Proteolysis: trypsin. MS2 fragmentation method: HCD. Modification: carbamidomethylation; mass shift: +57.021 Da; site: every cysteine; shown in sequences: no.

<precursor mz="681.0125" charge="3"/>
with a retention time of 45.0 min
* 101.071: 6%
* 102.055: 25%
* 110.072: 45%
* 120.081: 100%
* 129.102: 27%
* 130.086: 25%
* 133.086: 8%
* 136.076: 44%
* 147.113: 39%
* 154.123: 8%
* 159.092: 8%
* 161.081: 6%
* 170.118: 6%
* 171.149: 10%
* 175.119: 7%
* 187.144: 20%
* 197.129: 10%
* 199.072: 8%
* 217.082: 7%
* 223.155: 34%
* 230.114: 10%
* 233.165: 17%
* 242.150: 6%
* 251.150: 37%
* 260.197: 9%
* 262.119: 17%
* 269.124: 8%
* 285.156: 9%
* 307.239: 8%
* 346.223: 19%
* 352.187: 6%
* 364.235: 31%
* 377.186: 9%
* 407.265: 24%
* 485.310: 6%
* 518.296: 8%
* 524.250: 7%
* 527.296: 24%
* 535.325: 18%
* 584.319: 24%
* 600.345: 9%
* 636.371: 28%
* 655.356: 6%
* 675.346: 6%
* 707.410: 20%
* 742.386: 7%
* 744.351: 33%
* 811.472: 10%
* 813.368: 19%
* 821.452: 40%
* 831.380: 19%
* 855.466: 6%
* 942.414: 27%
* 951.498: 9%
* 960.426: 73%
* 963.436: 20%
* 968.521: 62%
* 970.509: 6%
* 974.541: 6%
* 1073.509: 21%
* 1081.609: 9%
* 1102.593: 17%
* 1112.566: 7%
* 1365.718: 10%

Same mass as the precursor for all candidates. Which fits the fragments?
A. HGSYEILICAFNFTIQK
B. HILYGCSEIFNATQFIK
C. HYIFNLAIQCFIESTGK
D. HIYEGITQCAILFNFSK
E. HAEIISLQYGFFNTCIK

It is B, HILYGCSEIFNATQFIK. The b and y ion matches total 4 for A, 17 for B, 1 for C, 2 for D and 3 for E.

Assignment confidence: secure
Interpreted peaks: Q immonium (101.07); E immonium (102.06); H immonium (110.07); F immonium (120.08); y1-H2O (129.10); y1-NH3 (130.09); Y immonium (136.08); y1 (147.11); int. SE-H2O (199.07); int. SE (217.08); a2 (223.16); int. TQ (230.11); b2 (251.15); y2 (260.20); int. FN (262.12); b3-H2O (346.22); b3 (364.24); y3 (407.27); y4-NH3 (518.30); b4 (527.30); y4 (535.33); b5 (584.32); y5 (636.37); y6 (707.41); b6 (744.35); b7-H2O (813.37); y7 (821.45); b7 (831.38); b8-H2O (942.41); y8-NH3 (951.50); b8 (960.43); y8 (968.52); b9 (1073.51); y9 (1081.61)